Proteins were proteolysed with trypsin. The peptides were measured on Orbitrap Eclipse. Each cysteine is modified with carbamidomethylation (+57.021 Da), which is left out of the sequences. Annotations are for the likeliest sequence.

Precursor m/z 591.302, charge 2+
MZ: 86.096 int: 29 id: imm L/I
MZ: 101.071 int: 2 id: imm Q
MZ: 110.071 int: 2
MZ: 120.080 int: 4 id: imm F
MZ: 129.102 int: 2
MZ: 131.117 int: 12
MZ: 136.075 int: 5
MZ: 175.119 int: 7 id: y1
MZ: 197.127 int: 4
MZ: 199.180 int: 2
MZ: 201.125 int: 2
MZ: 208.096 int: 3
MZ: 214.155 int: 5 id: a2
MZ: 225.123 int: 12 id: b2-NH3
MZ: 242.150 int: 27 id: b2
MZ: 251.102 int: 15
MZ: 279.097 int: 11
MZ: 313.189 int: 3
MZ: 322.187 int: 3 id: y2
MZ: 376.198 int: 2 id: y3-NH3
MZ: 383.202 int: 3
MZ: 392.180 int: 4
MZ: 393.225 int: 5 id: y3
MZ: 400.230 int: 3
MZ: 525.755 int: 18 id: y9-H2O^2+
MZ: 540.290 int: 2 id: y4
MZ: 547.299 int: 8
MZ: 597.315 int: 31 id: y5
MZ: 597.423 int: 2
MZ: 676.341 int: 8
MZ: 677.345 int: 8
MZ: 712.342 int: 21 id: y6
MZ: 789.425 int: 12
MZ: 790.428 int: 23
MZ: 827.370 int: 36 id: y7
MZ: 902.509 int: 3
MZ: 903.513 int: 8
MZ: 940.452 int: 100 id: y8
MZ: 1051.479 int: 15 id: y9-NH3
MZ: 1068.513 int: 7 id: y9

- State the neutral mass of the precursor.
  1180.589 Da, where the mass equals 2 times (m/z − 1.00728).

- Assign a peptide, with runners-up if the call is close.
  IQLDDGFAFR
Match probability: 99%
Not ruled out: none

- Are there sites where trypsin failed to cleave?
  None were missed.

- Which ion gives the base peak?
  The ion y8 accounts for m/z 940.452: the last 8 residues (LDDGFAFR), charge 1+.

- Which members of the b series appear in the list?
  b2.